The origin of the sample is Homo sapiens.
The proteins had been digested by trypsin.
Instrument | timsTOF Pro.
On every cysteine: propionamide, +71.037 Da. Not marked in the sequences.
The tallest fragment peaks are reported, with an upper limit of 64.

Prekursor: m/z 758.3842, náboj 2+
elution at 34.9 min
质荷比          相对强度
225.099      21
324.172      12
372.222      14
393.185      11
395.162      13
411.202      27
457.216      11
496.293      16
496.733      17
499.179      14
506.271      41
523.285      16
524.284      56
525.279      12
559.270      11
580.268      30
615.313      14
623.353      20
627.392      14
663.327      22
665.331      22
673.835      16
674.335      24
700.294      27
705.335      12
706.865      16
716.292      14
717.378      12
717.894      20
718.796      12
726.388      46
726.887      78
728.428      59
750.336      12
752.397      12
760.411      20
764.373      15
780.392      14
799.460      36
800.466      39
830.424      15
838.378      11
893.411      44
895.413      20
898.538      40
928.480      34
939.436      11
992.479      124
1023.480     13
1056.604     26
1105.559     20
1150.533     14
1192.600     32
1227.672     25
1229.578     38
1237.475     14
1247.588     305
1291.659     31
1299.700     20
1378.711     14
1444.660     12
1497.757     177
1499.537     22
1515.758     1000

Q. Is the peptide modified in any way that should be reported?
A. Yes, this peptide carries oxidation on M12.

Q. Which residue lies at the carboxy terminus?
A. R = arginine.

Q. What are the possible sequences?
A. HSVSIVETNLGM(+15.99)GR - 0.99

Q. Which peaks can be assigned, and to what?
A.
mz,ion
225.099,b2
324.172,b3
393.185,b4-H2O
411.202,b4
496.293,a5
506.271,b5-H2O
524.284,b5
623.353,b6
663.327,y6
726.388,precursor-CH4SO++
726.887,precursor-CH4SO++ isotope
752.397,b7
764.373,y7
893.411,y8
992.479,y9
1105.559,y10
1192.600,y11
1227.672,y12-CH4SO
1291.659,y12
1378.711,y13
1515.758,precursor

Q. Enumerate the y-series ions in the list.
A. y6, y7, y8, y9, y10, y11, y12 and y13.

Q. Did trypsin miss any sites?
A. There are none.

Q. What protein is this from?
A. Rap guanine nucleotide exchange factor 2 (RAPGEF2, Q9Y4G8), residues 1175 to 1188.